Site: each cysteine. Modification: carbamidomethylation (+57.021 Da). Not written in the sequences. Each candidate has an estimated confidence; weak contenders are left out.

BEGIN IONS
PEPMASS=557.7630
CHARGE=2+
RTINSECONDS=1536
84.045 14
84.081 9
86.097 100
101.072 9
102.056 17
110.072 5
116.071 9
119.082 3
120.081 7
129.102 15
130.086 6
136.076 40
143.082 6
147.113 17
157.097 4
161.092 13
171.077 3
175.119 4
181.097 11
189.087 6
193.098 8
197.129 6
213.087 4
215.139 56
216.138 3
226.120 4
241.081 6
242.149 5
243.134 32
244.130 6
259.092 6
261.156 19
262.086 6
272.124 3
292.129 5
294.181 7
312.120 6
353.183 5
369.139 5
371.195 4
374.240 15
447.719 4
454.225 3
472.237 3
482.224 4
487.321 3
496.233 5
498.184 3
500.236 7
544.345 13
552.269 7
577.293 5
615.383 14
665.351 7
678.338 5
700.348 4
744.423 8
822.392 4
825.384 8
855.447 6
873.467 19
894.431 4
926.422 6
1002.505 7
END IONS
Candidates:
1. STTCIEEFK [probable, 90%]
Modifications: only the fixed ones; Molecular formula: C47H75N11O18S; Precursor mass error: +9.2 ppm; Explained intensity: 37%; Cleavages seen: 6 of 8; Observed mass: 1113.511 Da; Order taken from the database: S1-T2
Assignments: 84.045 = immonium E-H2O; 84.081 = immonium K-NH3; 86.097 = immonium L/I; 102.056 = immonium E; 120.081 = immonium F; 129.102 = y1-H2O; 130.086 = y1-NH3; 147.113 = y1; 161.092 = a2; 171.077 = b2-H2O; 189.087 = b2; 272.124 = b3-H2O; 294.181 = y2; 552.269 = y4; 665.351 = y5; 825.384 = y6; 926.422 = y7

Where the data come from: Protease used: trypsin. Fragmentation technique: HCD.